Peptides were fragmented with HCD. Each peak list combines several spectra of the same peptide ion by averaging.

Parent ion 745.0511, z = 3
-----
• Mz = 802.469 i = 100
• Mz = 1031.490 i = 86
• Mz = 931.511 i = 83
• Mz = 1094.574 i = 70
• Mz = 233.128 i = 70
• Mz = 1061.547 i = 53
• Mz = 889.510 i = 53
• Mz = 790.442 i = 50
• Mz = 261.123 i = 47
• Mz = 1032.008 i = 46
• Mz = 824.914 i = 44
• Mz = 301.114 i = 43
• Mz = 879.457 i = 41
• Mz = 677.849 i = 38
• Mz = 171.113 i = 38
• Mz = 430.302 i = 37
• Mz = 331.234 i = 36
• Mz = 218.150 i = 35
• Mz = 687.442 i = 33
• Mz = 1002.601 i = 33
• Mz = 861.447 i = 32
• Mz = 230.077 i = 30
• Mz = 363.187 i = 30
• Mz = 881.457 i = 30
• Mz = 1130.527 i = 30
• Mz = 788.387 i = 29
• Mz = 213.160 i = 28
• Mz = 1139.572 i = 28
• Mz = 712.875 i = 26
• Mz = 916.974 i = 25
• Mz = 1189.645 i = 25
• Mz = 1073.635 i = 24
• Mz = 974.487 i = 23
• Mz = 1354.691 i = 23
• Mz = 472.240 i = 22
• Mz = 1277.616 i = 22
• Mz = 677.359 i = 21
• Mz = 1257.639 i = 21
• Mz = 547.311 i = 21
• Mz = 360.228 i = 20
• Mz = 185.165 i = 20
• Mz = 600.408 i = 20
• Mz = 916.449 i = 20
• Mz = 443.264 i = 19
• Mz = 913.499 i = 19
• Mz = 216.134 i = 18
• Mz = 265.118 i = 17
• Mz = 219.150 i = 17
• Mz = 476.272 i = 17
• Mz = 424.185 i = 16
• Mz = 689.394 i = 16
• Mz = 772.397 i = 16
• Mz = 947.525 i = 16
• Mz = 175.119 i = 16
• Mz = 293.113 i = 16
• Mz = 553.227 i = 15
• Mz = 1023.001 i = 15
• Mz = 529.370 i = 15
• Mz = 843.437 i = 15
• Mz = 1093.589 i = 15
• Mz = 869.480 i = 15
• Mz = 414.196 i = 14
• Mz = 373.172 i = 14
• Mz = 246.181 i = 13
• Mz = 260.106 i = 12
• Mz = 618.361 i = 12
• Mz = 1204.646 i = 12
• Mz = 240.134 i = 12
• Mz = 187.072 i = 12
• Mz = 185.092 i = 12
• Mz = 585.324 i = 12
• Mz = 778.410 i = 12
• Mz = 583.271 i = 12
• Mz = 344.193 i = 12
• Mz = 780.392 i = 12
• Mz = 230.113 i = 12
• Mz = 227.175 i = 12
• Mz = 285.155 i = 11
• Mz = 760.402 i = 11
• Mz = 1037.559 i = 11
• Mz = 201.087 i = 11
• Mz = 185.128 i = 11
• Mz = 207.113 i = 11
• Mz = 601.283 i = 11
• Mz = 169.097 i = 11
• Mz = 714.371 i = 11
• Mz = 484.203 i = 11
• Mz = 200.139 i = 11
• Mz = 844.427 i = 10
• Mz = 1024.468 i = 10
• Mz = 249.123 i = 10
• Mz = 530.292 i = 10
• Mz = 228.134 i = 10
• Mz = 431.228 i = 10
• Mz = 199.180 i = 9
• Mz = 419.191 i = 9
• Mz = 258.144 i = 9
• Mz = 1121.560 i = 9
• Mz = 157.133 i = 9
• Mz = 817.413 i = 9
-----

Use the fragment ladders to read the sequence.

Precursor at m/z 745.0511 and 3+, hence neutral mass 2232.131 Da.

The y series is read from the C-terminus and starts from water plus a proton (19.018):
y2 218.150: +199.132 = possibly A + K
y3 331.234: +113.084 = L/I
y4 430.302: +99.068 = V
y5 529.370: +99.068 = V
y6 600.408: +71.038 = A
y7 687.442: +87.034 = S
y8 802.469: +115.027 = perhaps D
y9 931.511: +129.042 = E
y10 1094.574: +163.063 = Y
y11 1257.639: +163.065 = Y
y12 1354.691: +97.052 = P
Spacing between the final y ion and MH+: 878.45 = an open gap

b ladder as read from the N-terminus, with a proton (1.007) as the base:
b2 216.134: +215.127 = possibly K + S
b3 344.193: +128.059 = Q
b4 443.264: +99.071 = V
b5 530.292: +87.028 = S
b6 677.359: +147.067 = F
b7 778.410: +101.051 = T
b8 879.457: +101.047 = T
b10 1139.572: +260.115 = possibly L/I + M(+15.99), or P + Y

Together the steps give [gap 215.127]QVSFTTPYYE[gap 115.027]SAVVL[gap 199.132], with each open stretch written as its mass. Read L as L or I.

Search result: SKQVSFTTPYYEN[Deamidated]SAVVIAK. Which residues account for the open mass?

- SK: calculated 215.127, observed 215.127
- N[Deamidated]: calculated 115.027, observed 115.027
- AK: calculated 199.132, observed 199.132
Total: 2232.131 Da calculated, 2232.131 Da from the precursor.

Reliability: 99%
Fragment assignments: y2-H2O = 200.139, b2 = 216.134, y2 = 218.150, internal-SAV-H2O = 240.134, internal-SAV = 258.144, y3 = 331.234, b3 = 344.193, internal-N[Deamidated]SAV = 373.172, internal-PYY = 424.185, y4 = 430.302, b8-H2O^2+ = 431.228, b4 = 443.264, y5 = 529.370, b5 = 530.292, internal-PYYE = 553.227, y6 = 600.408, b6 = 677.359, y12^2+ = 677.849, y7 = 687.442, b7-H2O = 760.402, b7 = 778.410, y8 = 802.469, b8-H2O = 861.447, b8 = 879.457, y9-H2O = 913.499, y9 = 931.511, y10 = 1094.574, b10-H2O = 1121.560, b10 = 1139.572, y11 = 1257.639, y12 = 1354.691